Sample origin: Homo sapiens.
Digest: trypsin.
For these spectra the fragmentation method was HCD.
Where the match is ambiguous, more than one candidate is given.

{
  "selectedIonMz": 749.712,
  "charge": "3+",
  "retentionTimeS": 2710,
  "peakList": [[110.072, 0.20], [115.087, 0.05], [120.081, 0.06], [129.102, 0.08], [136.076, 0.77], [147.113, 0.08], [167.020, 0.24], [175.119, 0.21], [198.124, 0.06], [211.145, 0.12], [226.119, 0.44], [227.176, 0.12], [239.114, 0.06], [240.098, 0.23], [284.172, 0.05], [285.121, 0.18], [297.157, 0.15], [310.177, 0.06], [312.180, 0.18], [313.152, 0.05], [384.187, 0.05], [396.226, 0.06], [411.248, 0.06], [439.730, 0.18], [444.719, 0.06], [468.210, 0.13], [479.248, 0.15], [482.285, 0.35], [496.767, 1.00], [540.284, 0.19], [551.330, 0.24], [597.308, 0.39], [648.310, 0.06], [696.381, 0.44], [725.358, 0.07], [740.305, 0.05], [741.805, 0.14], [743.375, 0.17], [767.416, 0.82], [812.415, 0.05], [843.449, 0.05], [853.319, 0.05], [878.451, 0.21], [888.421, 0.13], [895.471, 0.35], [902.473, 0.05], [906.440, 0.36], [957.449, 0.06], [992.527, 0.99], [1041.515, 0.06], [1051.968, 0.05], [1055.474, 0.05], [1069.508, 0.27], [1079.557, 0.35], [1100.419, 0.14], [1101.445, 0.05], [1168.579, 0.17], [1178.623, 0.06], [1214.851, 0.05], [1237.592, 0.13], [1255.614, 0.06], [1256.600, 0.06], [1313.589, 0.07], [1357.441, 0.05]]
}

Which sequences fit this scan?
LPLANM(ox)SYYVSPQAVDAVHR [high, 98%]

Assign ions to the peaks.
[(175.119, "y1 +R"), (312.180, "y2 +H"), (411.248, "y3 +V"), (482.285, "y4 +A"), (597.308, "y5 +D"), (696.381, "y6 +V"), (767.416, "y7 +A"), (895.471, "y8 +Q"), (992.527, "y9 +P"), (496.767, "y9^2"), (1079.557, "y10 +S"), (540.284, "y10^2"), (1178.623, "y11 +V"), (211.145, "b2 +LP"), (743.375, "b7"), (906.440, "b8 +Y"), (1069.508, "b9 +Y"), (1168.579, "b10 +V"), (1255.614, "b11 +S"), (878.451, "y8-17"), (439.730, "y8-17^2"), (725.358, "b7-18"), (888.421, "b8-18"), (1237.592, "b11-18"), (1041.515, "a9"), (198.124, "internal PQ-28"), (226.119, "internal PQ"), (297.157, "internal PQA"), (313.152, "internal SPQ"), (384.187, "internal SPQA"), (396.226, "internal PLAN"), (110.072, "Imm-H"), (136.076, "Imm-Y")]

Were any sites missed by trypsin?
The peptide contains none.

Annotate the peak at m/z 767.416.
The peak at m/z 767.416 comes from y7, that is, the last 7 residues (AVDAVHR), charge 1+.

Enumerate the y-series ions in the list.
y1, y2, y3, y4, y5, y6, y7, y8, y9, y10 and y11.